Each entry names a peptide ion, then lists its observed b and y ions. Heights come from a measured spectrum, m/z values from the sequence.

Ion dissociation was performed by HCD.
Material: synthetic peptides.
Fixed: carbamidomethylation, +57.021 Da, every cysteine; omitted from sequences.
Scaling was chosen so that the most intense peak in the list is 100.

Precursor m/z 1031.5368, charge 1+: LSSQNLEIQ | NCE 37
(147.076, 69) "y1"
(201.123, 73) "b2"
(260.160, 40) "y2"
(288.155, 4) "b3"
(416.214, 29) "b4"
(530.257, 100) "b5"
(643.341, 27) "b6"
(744.389, 2) "y6"
(772.384, 5) "b7"
(885.468, 1) "b8"

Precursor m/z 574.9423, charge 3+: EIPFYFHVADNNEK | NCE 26
(147.113, 2) "y1"
(243.134, 9) "b2"
(276.155, 1) "y2"
(390.198, 1) "y3"
(395.190, 1) "y7^2+"
(463.720, 4) "y8^2+"
(504.241, 4) "y4"
(537.254, 5) "y9^2+"
(618.786, 17) "y10^2+"
(690.305, 14) "y6"
(692.320, 25) "y11^2+"
(740.846, 100) "y12^2+"
(789.374, 7) "y7"
(926.433, 5) "y8"
(1073.501, 3) "y9"
(1236.564, 2) "y10"

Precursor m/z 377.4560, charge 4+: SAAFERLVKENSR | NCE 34
(159.076, 40) "b2"
(175.119, 28) "y1"
(230.114, 2) "b3"
(262.151, 14) "y2"
(317.169, 12) "y5^2+"
(334.533, 3) "y8^3+"
(334.863, 2) "b9^3+"
(366.704, 2) "y6^2+"
(376.194, 45) "y3"
(377.547, 3) "y9^3+"
(377.877, 2) "b10^3+"
(423.246, 2) "y7^2+"
(426.570, 22) "y10^3+"
(450.249, 25) "y11^3+"
(473.928, 2) "y12^3+"
(501.296, 23) "y8^2+"
(501.790, 10) "b9^2+"
(505.237, 76) "y4"
(565.817, 71) "y9^2+"
(566.311, 37) "b10^2+"
(623.333, 1) "b11^2+"
(633.331, 42) "y5"
(639.352, 100) "y10^2+"
(666.849, 4) "b12^2+"
(674.870, 27) "y11^2+"
(732.400, 7) "y6"
(845.484, 7) "y7"

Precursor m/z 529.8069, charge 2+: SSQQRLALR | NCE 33
(175.071, 12) "b2"
(175.119, 100) "y1"
(288.203, 9) "y2"
(294.148, 4) "b5^2+"
(303.130, 3) "b3"
(314.716, 3) "y5^2+"
(359.240, 19) "y3"
(378.746, 3) "y6^2+"
(431.188, 4) "b4"
(472.324, 21) "y4"
(486.291, 6) "y8^2+"
(587.290, 14) "b5"
(700.374, 8) "b6"
(771.411, 31) "b7"
(884.495, 49) "b8"

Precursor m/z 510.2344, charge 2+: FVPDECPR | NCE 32
(175.119, 2) "y1"
(247.144, 10) "b2"
(272.172, 4) "y2"
(387.166, 100) "y6^2+"
(432.202, 6) "y3"
(436.700, 1) "y7^2+"
(561.245, 26) "y4"
(676.272, 29) "y5"
(773.325, 77) "y6"

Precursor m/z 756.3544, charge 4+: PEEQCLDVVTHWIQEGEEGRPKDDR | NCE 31
(175.119, 53) "y1"
(227.103, 63) "b2"
(290.146, 100) "y2"
(356.145, 30) "b3"
(422.225, 16) "y7^2+"
(484.204, 15) "b4"
(486.746, 14) "y8^2+"
(579.779, 16) "y10^2+"
(617.963, 19) "y15^3+"
(630.321, 8) "y5"
(651.645, 11) "y16^3+"
(654.798, 17) "b11^2+"
(684.668, 9) "y17^3+"
(708.329, 25) "y12^2+"
(717.691, 14) "y18^3+"
(747.838, 19) "b12^2+"
(756.033, 14) "y19^3+"
(764.871, 46) "y13^2+"
(793.728, 10) "y20^3+"
(804.380, 8) "b13^2+"
(847.071, 20) "y21^3+"
(857.911, 44) "y14^2+"
(911.757, 19) "b23^3+"
(926.440, 28) "y15^2+"
(932.772, 15) "y23^3+"
(975.786, 8) "y24^3+"
(976.964, 22) "y16^2+"
(1026.498, 14) "y17^2+"
(1133.546, 11) "y19^2+"
(1270.103, 7) "y21^2+"

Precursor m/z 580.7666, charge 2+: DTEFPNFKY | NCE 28
(182.081, 11) "y1"
(217.082, 29) "b2"
(310.176, 16) "y2"
(334.674, 11) "y5^2+"
(346.124, 33) "b3"
(408.208, 4) "y6^2+"
(457.245, 8) "y3"
(493.193, 6) "b4"
(523.253, 1) "y8^2+"
(571.287, 6) "y4"
(590.246, 1) "b5"
(668.340, 100) "y5"
(704.289, 1) "b6"
(815.409, 53) "y6"
(851.357, 4) "b7"
(944.451, 32) "y7"
(979.452, 1) "b8"
(1045.499, 1) "y8"

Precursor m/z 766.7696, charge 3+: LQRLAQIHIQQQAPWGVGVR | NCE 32
(175.119, 15) "y1"
(242.150, 10) "b2"
(331.209, 12) "y3"
(355.719, 6) "b6^2+"
(385.719, 12) "y7^2+"
(398.251, 12) "b3"
(430.277, 4) "y4"
(480.791, 100) "b8^2+"
(487.299, 15) "y5"
(537.333, 28) "b9^2+"
(582.372, 7) "b5"
(601.362, 51) "b10^2+"
(665.391, 29) "b11^2+"
(673.378, 9) "y6"
(710.431, 28) "b6"
(729.420, 36) "b12^2+"
(738.397, 9) "y13^2+"
(764.939, 33) "b13^2+"
(770.431, 100) "y7"
(823.515, 91) "b7"
(841.468, 50) "y8"
(935.016, 2) "b16^2+"
(951.029, 6) "y17^2+"
(960.574, 34) "b8"
(969.526, 39) "y9"
(1073.658, 17) "b9"
(1097.585, 34) "y10"
(1225.644, 43) "y11"
(1338.728, 18) "y12"

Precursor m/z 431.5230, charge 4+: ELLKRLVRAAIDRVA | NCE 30
(243.134, 2) "b2"
(345.224, 6) "y3"
(413.926, 20) "y11^3+"
(421.947, 1) "b11^3+"
(456.625, 70) "y12^3+"
(460.251, 12) "y4"
(485.793, 5) "y9^2+"
(494.319, 100) "y13^3+"
(512.323, 2) "b13^3+"
(532.014, 31) "y14^3+"
(542.335, 11) "y10^2+"
(573.336, 4) "y5"
(644.373, 2) "y6"
(715.410, 3) "y7"

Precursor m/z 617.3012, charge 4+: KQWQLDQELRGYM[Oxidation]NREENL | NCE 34
(132.102, 100) "y1"
(222.124, 17) "b3^2+"
(246.145, 7) "y2"
(257.161, 19) "b2"
(286.153, 5) "b4^2+"
(443.240, 23) "b3"
(571.299, 39) "b4"
(649.301, 7) "y10^2+"
(684.383, 16) "b5"
(705.843, 15) "y11^2+"
(737.348, 17) "y17^3+"
(770.365, 22) "y12^2+"
(774.374, 20) "y6"
(779.034, 19) "b18^3+"
(780.034, 25) "y18^3+"
(799.410, 16) "b6"
(834.394, 21) "y13^2+"
(891.907, 10) "y14^2+"

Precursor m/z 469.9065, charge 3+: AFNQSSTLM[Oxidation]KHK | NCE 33
(147.113, 24) "y1"
(219.113, 51) "b2"
(284.172, 43) "y2"
(333.156, 5) "b3"
(336.697, 4) "y5^2+"
(387.221, 5) "y6^2+"
(412.267, 13) "y3"
(430.737, 13) "y7^2+"
(461.214, 4) "b4"
(474.253, 32) "y8^2+"
(538.282, 22) "y9^2+"
(559.302, 23) "y4"
(595.303, 100) "y10^2+"
(668.838, 23) "y11^2+"
(672.386, 16) "y5"
(773.434, 19) "y6"
(860.466, 35) "y7"
(947.498, 67) "y8"
(1075.556, 4) "y9"

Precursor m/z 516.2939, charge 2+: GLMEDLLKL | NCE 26
(132.102, 14) "y1"
(171.113, 27) "b2"
(260.197, 30) "y2"
(302.153, 7) "b3"
(373.281, 9) "y3"
(431.241, 36) "y7^2+"
(486.365, 5) "y4"
(487.783, 2) "y8^2+"
(546.223, 3) "b5"
(601.392, 24) "y5"
(659.307, 10) "b6"
(730.435, 51) "y6"
(772.391, 14) "b7"
(861.475, 100) "y7"
(900.486, 2) "b8"